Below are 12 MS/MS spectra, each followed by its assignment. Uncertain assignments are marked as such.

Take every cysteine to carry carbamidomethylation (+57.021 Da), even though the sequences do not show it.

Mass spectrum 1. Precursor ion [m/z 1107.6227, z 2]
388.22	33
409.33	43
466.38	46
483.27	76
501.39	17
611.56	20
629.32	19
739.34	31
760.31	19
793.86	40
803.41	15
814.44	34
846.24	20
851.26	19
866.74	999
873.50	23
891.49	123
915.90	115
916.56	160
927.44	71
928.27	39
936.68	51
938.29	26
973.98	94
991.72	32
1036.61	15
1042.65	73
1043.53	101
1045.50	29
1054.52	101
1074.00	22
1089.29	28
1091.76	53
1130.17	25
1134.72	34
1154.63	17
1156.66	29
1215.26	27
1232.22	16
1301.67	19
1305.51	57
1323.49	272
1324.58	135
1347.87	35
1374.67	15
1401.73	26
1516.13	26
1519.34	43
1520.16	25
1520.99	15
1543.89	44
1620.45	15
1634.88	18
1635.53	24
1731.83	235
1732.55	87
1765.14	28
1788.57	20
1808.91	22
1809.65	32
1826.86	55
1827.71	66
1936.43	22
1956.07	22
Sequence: (ac)-LIDVPDPVPALDLGQQLQLK
Estimated confidence: very likely
PTMs: acetylation on the N-terminus; Matched intensity: 61%; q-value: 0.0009; Species: Homo sapiens; Precursor neutral mass: 2213.231 Da
Peaks accounted for: {"866.74": "y_16 2+", "1323.49": "y_12", "1731.83": "y_16", "1324.58": "y_12 isotope", "891.49": "b_8", "915.90": "y_17 2+", "973.98": "y_18 2+", "1042.65": "y_9", "927.44": "y_8", "1827.71": "b_17 isotope", "1305.51": "y_12-H2O", "1826.86": "b_17", "928.27": "y_8 isotope", "814.44": "y_7", "388.22": "y_3", "739.34": "y_6-H2O", "873.50": "b_8-H2O", "1808.91": "b_17-H2O", "629.32": "y_5", "1154.63": "b_11-H2O"}

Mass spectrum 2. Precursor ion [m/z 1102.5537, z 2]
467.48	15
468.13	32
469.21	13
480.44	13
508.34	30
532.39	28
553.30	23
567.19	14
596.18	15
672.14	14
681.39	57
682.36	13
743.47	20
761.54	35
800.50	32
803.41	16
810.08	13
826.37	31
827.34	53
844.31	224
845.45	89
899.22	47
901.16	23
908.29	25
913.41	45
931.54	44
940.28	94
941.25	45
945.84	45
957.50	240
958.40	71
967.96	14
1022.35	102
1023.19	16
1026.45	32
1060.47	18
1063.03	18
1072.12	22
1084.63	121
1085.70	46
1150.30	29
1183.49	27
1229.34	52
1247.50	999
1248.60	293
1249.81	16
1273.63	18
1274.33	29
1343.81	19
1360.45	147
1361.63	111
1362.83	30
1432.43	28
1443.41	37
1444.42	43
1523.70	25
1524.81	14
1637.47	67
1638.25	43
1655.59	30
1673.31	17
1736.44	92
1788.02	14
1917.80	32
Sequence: (+26)-TNLIVNYLPQNM(ox)TQDELR
Estimated confidence: very likely
PTMs: an acetaldehyde adduct on the N-terminus and oxidation on M12; Matched intensity: 74%; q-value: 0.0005; Species: Homo sapiens; Precursor neutral mass: 2203.093 Da
Peaks accounted for: {"1247.50": "y_10", "1248.60": "y_10 isotope", "957.50": "b_8", "844.31": "b_7", "1360.45": "y_11", "1361.63": "y_11 isotope", "1022.35": "y_8", "940.28": "b_8-NH3", "1736.44": "y_14", "845.45": "b_7 isotope", "958.40": "b_8 isotope", "1637.47": "y_13", "681.39": "b_6", "827.34": "b_7-NH3", "1229.34": "y_10-H2O", "941.25": "b_8-NH3 isotope", "468.13": "b_4", "1026.45": "a_9", "826.37": "b_7-H2O", "1655.59": "b_14-NH3", "1150.30": "y_9", "532.39": "y_4", "908.29": "y_7", "1523.70": "y_12", "1023.19": "y_8 isotope", "1524.81": "y_12 isotope", "682.36": "b_6 isotope", "469.21": "b_4 isotope"}

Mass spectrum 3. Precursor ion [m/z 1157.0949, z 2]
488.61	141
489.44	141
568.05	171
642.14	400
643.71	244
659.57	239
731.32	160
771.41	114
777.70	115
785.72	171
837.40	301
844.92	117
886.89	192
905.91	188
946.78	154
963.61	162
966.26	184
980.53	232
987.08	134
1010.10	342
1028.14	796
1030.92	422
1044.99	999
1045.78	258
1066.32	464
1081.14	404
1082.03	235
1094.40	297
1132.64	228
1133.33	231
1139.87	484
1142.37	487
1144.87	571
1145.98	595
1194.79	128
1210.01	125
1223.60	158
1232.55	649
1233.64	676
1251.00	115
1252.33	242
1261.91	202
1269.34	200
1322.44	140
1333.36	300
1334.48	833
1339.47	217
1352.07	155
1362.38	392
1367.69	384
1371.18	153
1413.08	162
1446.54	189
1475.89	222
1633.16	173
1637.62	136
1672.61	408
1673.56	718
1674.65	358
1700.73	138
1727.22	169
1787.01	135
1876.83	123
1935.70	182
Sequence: (+26)-VEEQEPELTSTPNFVVEVIK
Estimated confidence: long shot
Precursor neutral mass: 2312.175 Da
Peaks accounted for: {"1232.55": "y_11", "1672.61": "y_15", "1081.14": "b_9", "837.40": "y_15 2+", "1333.36": "y_12", "1094.40": "y_19 2+", "1252.33": "b_11-NH3", "1082.03": "b_9 isotope", "1269.34": "b_11", "1446.54": "y_13"}

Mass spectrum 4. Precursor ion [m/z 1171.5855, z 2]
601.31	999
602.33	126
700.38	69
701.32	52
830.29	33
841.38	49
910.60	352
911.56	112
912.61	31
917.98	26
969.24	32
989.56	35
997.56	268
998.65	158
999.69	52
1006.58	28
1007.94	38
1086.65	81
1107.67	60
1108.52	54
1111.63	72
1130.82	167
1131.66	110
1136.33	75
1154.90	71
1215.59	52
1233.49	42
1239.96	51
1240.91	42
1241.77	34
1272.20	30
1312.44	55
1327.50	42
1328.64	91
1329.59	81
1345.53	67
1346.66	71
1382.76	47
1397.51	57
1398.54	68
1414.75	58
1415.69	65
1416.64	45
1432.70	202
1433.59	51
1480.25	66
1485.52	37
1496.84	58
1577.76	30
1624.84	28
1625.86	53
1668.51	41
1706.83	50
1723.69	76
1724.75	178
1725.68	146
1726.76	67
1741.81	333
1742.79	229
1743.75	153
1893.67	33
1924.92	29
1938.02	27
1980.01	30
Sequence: QLM(ox)NQSQNE(me)ELSPLVPVETR
Estimated confidence: very likely
PTMs: oxidation on M3 and methylation on E9; Matched intensity: 64%; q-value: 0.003; Species: Homo sapiens; Precursor neutral mass: 2341.156 Da
Peaks accounted for: {"601.31": "y_5", "910.60": "y_8", "1741.81": "b_15", "997.56": "y_9", "1742.79": "b_15 isotope", "1432.70": "b_12", "1724.75": "b_15-NH3", "998.65": "y_9 isotope", "1725.68": "b_15-NH3 isotope", "602.33": "y_5 isotope", "911.56": "y_8 isotope", "1328.64": "b_11-NH3", "1329.59": "b_11-NH3 isotope", "1345.53": "b_11", "1415.69": "b_12-NH3", "1107.67": "y_19 2+", "1414.75": "b_12-H2O", "1496.84": "y_13", "1625.86": "b_14-NH3", "1215.59": "b_10-NH3", "1433.59": "b_12 isotope", "1382.76": "y_12", "1416.64": "b_12-NH3 isotope", "1327.50": "b_11-H2O", "1938.02": "b_17"}

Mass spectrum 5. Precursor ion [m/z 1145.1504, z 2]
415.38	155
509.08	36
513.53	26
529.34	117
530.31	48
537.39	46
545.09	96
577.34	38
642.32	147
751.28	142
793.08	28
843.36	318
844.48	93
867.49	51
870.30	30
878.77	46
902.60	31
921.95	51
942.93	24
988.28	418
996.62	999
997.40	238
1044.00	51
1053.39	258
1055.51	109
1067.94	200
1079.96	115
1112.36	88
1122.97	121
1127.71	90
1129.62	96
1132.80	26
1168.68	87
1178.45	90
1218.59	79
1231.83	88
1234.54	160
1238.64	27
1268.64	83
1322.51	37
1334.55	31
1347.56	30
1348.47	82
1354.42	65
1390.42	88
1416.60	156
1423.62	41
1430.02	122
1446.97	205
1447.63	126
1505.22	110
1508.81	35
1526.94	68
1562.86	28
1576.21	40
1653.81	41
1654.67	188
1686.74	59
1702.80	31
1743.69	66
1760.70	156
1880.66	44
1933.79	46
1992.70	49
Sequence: IAIPGLAGAGNSVLLVSNLNPE(me)R
Estimated confidence: very likely
PTMs: methylation on E22; Matched intensity: 42%; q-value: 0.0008; Species: Homo sapiens; Precursor neutral mass: 2288.286 Da
Peaks accounted for: {"996.62": "y_20 2+", "843.36": "y_7", "1053.39": "y_21 2+", "1446.97": "b_16", "1234.54": "b_14", "415.38": "y_3", "642.32": "y_5", "529.34": "y_4", "1055.51": "y_9", "844.48": "y_7 isotope", "1168.68": "y_10", "1044.00": "y_21-H2O 2+", "530.31": "y_4 isotope", "537.39": "a_6", "1653.81": "y_16", "1508.81": "y_14-NH3", "1347.56": "b_15"}

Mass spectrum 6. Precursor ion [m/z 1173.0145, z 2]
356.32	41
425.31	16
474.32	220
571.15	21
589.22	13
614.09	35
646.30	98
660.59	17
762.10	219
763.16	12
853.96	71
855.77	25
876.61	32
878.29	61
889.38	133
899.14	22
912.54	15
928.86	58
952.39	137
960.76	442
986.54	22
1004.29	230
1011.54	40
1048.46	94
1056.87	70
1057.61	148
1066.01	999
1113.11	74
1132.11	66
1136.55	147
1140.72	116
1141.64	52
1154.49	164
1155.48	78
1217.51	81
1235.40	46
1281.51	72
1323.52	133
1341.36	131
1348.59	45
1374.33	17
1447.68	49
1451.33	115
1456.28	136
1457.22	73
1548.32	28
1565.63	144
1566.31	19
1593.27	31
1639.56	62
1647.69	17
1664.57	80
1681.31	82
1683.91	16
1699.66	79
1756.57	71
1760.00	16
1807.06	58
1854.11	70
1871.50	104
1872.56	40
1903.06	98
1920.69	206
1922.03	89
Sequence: LTPLPE(me)DNSM(ox)NVDQDGDPSDR
Estimated confidence: likely
Next best: LTPLPED(me)NSM(ox)NVDQDGDPSDR, long shot
Same sequence; the site is what is uncertain.
Species: Homo sapiens; Precursor neutral mass: 2344.014 Da
Peaks accounted for under the best match: {"1066.01": "y_19 2+", "960.76": "y_17 2+", "1004.29": "y_9", "474.32": "y_4", "762.10": "b_7-H2O", "1920.69": "y_17", "1565.63": "y_14", "1323.52": "b_12-H2O", "889.38": "y_8", "1341.36": "b_12", "1451.33": "y_13", "1871.50": "b_17", "646.30": "y_6", "1217.51": "y_11", "1699.66": "b_15", "1756.57": "b_16", "1056.87": "y_19-H2O 2+", "1872.56": "b_17 isotope", "876.61": "b_8-H2O", "571.15": "y_5-H2O", "425.31": "b_4", "589.22": "y_5", "763.16": "b_7-H2O isotope"}

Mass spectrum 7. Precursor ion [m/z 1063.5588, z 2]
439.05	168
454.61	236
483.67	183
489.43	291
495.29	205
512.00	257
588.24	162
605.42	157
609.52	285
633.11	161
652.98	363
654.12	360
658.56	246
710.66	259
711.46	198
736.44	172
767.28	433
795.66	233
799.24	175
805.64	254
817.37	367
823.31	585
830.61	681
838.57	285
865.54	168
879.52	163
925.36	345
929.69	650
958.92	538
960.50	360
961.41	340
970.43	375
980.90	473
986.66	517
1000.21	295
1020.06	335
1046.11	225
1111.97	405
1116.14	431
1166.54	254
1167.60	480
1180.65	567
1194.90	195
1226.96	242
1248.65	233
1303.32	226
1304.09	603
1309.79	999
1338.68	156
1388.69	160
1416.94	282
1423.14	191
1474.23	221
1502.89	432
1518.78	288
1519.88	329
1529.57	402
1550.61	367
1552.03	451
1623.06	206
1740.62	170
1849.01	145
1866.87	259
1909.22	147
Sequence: (+26)-LAGGNDVGIFVAGVLEDSPAAK
Estimated confidence: very likely
PTMs: an acetaldehyde adduct on the N-terminus; Matched intensity: 26%; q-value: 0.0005; Species: Homo sapiens; Precursor neutral mass: 2125.103 Da
Peaks accounted for: {"830.61": "y_8", "929.69": "y_9", "1304.09": "y_13", "823.31": "b_9", "958.92": "y_20 2+", "986.66": "y_10", "970.43": "b_10", "1416.94": "y_14", "710.66": "b_8", "805.64": "b_9-H2O", "795.66": "a_9", "588.24": "y_6", "1909.22": "b_20"}

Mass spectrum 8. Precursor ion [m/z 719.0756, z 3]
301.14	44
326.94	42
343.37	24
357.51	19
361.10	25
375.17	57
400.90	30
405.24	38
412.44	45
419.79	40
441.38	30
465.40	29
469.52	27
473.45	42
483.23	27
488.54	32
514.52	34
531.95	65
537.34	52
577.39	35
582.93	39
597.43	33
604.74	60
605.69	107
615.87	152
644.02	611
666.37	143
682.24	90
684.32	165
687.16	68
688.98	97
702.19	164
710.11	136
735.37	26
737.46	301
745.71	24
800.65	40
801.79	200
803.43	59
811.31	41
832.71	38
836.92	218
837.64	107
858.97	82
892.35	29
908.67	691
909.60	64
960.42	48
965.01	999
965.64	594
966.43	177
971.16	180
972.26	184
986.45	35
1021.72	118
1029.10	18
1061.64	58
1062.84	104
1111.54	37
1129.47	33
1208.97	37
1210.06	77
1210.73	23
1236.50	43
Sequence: LLLE(me)AQAATGFLLDPVKGER
Estimated confidence: very likely
PTMs: methylation on E4; Matched intensity: 52%; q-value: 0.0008; Species: Homo sapiens; Precursor neutral mass: 2154.205 Da
Peaks accounted for: {"965.01": "y_18 2+", "908.67": "y_17 2+", "644.02": "y_18 3+", "737.46": "y_14 2+", "836.92": "y_16 2+", "801.79": "y_15 2+", "702.19": "y_13 2+", "615.87": "y_11 2+", "666.37": "y_12 2+", "1021.72": "y_19 2+", "682.24": "b_6", "465.40": "b_4-H2O", "483.23": "b_4", "361.10": "y_3"}

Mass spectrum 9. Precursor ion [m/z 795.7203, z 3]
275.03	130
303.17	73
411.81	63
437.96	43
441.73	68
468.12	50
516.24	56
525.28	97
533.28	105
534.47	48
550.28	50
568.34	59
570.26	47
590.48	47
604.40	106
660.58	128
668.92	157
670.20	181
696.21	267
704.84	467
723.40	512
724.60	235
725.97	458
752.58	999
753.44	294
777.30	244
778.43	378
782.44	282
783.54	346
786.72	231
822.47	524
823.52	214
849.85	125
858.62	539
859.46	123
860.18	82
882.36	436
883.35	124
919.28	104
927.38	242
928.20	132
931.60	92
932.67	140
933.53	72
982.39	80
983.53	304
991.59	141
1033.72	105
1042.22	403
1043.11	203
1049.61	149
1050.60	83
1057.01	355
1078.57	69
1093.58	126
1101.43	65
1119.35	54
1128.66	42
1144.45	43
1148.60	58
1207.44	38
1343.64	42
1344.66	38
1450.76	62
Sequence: (+26)-YLTEHPDPNNENIVGYNNKK
Estimated confidence: likely
Precursor neutral mass: 2384.139 Da
Peaks accounted for: {"752.58": "y_13 2+", "858.62": "y_15 2+", "822.47": "y_7", "723.40": "y_6", "725.97": "b_12 2+", "882.36": "b_7", "1042.22": "y_18 2+", "782.44": "b_13 2+", "927.38": "y_16 2+", "823.52": "y_7 isotope", "670.20": "b_5", "668.92": "b_11 2+", "1049.61": "y_9", "991.59": "y_17 2+", "1093.58": "b_9", "883.35": "b_7 isotope", "604.40": "b_10 2+", "533.28": "b_4", "525.28": "y_9 2+", "1050.60": "y_9 isotope", "982.39": "y_17-H2O 2+", "303.17": "b_2", "441.73": "b_7 2+", "411.81": "y_7 2+", "1450.76": "b_12", "534.47": "b_4 isotope", "1207.44": "b_10"}

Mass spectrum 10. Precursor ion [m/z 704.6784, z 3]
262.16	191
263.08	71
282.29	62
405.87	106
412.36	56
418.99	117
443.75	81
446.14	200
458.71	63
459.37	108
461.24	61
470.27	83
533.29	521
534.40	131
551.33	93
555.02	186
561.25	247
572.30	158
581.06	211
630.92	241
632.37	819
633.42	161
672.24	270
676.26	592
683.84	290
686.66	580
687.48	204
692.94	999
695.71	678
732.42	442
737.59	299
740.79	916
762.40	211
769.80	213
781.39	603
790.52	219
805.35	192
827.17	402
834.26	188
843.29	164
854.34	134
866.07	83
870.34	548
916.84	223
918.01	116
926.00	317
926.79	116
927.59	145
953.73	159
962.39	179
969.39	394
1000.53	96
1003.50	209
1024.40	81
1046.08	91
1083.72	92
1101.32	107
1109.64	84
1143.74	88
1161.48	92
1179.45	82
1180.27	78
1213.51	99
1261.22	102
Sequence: TSALSDETKNNW(kyn)EVSALSR
Estimated confidence: very likely
PTMs: oxidation to kynurenine on W12; Matched intensity: 47%; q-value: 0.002; Species: Homo sapiens; Precursor neutral mass: 2111.013 Da
Peaks accounted for: {"740.79": "b_13 2+", "632.37": "y_6", "781.39": "b_14-H2O 2+", "676.26": "b_12 2+", "870.34": "y_15 2+", "533.29": "y_5", "827.17": "y_14 2+", "969.39": "b_18 2+", "926.00": "b_17 2+", "790.52": "b_14 2+", "769.80": "y_13 2+", "446.14": "y_4", "805.35": "b_8", "262.16": "y_2", "834.26": "b_15 2+", "962.39": "y_17 2+", "633.42": "y_6 isotope", "572.30": "b_11-H2O 2+", "534.40": "y_5 isotope", "1161.48": "b_11", "1179.45": "y_10"}

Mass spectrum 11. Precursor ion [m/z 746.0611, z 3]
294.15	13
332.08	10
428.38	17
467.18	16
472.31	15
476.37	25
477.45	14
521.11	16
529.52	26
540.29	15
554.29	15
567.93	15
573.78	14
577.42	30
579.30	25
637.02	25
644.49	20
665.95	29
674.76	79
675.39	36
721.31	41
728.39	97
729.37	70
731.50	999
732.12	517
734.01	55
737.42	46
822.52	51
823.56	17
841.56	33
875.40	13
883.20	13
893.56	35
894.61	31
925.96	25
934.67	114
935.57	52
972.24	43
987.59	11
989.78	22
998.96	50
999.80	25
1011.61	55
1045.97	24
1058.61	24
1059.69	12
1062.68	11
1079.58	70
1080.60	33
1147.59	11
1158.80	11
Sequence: (+26)-TLKGETTTEAVDAATAEKVFK
Estimated confidence: likely
Precursor neutral mass: 2235.161 Da
Peaks accounted for: {"731.50": "y_14-H2O 2+", "934.67": "y_18 2+", "1079.58": "y_10", "822.52": "y_7", "972.24": "b_19 2+", "721.31": "y_6", "893.56": "y_8", "1080.60": "y_10 isotope", "637.02": "b_12 2+", "579.30": "b_11 2+", "1058.61": "b_10", "823.56": "y_7 isotope", "1059.69": "b_10 isotope"}

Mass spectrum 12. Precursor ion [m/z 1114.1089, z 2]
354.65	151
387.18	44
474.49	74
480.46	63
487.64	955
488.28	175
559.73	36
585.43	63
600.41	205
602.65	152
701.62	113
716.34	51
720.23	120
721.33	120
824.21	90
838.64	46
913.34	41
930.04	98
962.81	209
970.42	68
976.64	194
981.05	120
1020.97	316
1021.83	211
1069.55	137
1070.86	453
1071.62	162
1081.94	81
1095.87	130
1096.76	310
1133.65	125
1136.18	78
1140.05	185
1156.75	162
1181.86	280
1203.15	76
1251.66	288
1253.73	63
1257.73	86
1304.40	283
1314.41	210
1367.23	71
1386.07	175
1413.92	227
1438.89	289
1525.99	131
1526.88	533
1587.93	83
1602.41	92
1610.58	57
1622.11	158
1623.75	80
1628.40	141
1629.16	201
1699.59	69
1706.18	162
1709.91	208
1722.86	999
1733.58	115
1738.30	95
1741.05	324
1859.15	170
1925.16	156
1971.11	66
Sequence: (+26)-LQTPASFAQSVQELTIALQR
Estimated confidence: very likely
PTMs: an acetaldehyde adduct on the N-terminus; Matched intensity: 41%; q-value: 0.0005; Species: Homo sapiens; Precursor neutral mass: 2226.203 Da
Peaks accounted for: {"1722.86": "b_16-H2O", "487.64": "y_4", "1526.88": "b_14", "1741.05": "b_16", "1438.89": "y_13-H2O", "1413.92": "b_13", "600.41": "y_5", "1386.07": "y_12", "1859.15": "y_17", "1156.75": "b_11", "1925.16": "b_18", "720.23": "y_13-H2O 2+", "701.62": "y_6", "930.04": "y_17 2+", "1257.73": "y_11", "970.42": "b_9"}

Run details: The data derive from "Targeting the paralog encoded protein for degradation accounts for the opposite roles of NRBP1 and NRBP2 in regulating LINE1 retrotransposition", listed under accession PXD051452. The sample was taken from Homo sapiens. Protein cleavage by trypsin. MS2 resolution: low (0.5 m/z tolerance).